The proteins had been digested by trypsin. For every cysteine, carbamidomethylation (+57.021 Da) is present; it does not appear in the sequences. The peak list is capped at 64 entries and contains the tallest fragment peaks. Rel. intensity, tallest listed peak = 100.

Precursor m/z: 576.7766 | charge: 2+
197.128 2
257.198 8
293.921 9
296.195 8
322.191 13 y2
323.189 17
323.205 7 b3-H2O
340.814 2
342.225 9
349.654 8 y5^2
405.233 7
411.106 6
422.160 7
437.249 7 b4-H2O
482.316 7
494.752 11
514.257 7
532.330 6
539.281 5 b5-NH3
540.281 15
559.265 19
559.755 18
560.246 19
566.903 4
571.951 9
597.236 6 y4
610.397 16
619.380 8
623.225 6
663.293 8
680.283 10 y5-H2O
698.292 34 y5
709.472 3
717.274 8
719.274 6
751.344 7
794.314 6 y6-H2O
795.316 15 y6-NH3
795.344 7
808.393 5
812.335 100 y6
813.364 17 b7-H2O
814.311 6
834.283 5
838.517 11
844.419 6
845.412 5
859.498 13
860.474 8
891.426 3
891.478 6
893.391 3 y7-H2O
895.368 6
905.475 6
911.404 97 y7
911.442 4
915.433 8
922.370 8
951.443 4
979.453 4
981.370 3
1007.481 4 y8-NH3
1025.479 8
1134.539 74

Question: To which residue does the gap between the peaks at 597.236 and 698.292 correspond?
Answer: The match is threonine (T): gap 101.056, residue mass 101.048.

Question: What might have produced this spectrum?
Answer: {"QLVNTCDFR": "high"}

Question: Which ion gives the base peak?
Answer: m/z 812.335 = y6; the last 6 residues (NTCDFR), charge 1+.

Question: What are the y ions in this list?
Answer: y2, y4, y5, y6 and y7.

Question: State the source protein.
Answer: Carboxypeptidase (LOC104221665, A0A1U7W8U1, Nicotiana sylvestris), residues 243 to 251 (not unique: other genes encoding it, 2).

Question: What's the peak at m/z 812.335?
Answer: The signal at m/z 812.335 corresponds to y6, namely the last 6 residues (NTCDFR), charge 1+.